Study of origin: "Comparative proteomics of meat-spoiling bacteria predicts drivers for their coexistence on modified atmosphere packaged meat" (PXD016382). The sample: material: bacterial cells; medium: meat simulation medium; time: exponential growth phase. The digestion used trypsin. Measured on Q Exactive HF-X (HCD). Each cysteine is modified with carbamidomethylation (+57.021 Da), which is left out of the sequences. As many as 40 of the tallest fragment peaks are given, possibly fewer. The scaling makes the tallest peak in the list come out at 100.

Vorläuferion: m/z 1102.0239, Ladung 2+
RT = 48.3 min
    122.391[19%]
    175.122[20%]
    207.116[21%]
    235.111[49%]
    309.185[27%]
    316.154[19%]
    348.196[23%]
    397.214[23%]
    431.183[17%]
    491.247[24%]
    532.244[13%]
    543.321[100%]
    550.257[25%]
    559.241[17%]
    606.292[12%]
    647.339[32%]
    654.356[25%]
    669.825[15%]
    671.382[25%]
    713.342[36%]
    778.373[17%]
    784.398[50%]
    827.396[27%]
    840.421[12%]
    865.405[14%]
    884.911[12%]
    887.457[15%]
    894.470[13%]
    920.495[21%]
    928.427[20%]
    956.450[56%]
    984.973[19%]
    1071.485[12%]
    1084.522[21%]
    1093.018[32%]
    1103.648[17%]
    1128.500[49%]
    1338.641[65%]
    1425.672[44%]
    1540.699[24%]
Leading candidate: AYLSDLDSPIGDGDHGVNMAR (99%)
PTMs: none
Calculated mass: 2202.0011 Da
Explained intensity: 68%
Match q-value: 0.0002
Protein match: phosphoenolpyruvate--glycerone phosphotransferase (dhaL, A0A1D2KTQ8)
Species: Brochothrix thermosphacta
Identified fragments: 175.12 -> y1 | 491.25 -> y4 | 647.34 -> y6 | 784.40 -> y7 | 956.45 -> y9 | 1071.49 -> y10 | 1128.50 -> y11 | 1338.64 -> y13 | 669.83 -> y13++ | 1425.67 -> y14 | 713.34 -> y14++ | 1540.70 -> y15 | 827.40 -> y16++ | 884.91 -> y17++ | 928.43 -> y18++ | 984.97 -> y19++ | 235.11 -> b2 | 348.20 -> b3 | 550.26 -> b5 | 778.37 -> b7 | 865.41 -> b8 | 532.24 -> b5-H2O | 207.12 -> a2 | 1093.02 -> p-H2O++ | 316.15 -> int(LSD) | 431.18 -> int(SDLD)